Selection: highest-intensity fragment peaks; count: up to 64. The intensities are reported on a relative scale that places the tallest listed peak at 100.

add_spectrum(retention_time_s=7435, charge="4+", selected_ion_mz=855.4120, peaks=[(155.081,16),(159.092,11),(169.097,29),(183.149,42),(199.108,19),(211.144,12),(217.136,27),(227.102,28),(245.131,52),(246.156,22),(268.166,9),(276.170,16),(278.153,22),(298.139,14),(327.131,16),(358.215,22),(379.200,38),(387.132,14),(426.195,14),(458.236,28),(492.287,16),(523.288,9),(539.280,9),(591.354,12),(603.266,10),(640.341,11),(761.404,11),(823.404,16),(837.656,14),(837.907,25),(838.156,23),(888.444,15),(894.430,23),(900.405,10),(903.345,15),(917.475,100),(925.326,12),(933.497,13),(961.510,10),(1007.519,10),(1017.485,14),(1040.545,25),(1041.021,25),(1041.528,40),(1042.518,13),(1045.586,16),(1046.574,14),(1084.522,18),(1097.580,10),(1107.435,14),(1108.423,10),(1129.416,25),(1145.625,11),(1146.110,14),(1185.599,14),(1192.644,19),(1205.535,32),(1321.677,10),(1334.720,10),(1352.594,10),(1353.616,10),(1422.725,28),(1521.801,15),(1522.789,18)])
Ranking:
- APEC[+57.0215]TTENFGPIGTGPFVVTEFKPNDVITMK with a sodium ion in place of a proton (+21.982 Da); the site is not settled (confidence 0.90)
Explained peaks: b2 169.10, int(GPI) 268.17, y2 278.15, b3 298.14, int(PND) 327.13, y3 379.20, int(PEC[+57.0215]) 387.13, int(PNDV) 426.20, y4 492.29, y9(2+) 523.29, int(PNDVI) 539.28, y5 591.35, y13(2+) 761.40, y30(4+) 837.66, y30(4+) M+1 837.91, y30(4+) M+2 838.16, y8 917.48, b8 925.33, y17(2+) 961.51, y19(2+) 1040.55, y9 1045.59, b10 1129.42, y21(2+) 1145.63, y10 1192.64, y11 1321.68, y12 1422.73, y13 1521.80

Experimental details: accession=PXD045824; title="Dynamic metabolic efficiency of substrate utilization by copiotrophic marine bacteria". The study covers Alteromonas macleodii and Ruegeria pomeroyi DSS-3. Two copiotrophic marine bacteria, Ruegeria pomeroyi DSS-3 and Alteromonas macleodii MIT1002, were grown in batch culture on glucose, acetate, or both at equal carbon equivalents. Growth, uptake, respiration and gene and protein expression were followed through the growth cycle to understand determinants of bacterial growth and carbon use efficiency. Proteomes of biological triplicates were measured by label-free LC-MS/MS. Sample details: strain: DSS-3; material: cells; medium: acetate. Proteins were cut into peptides with trypsin. Data acquired on Orbitrap Fusion.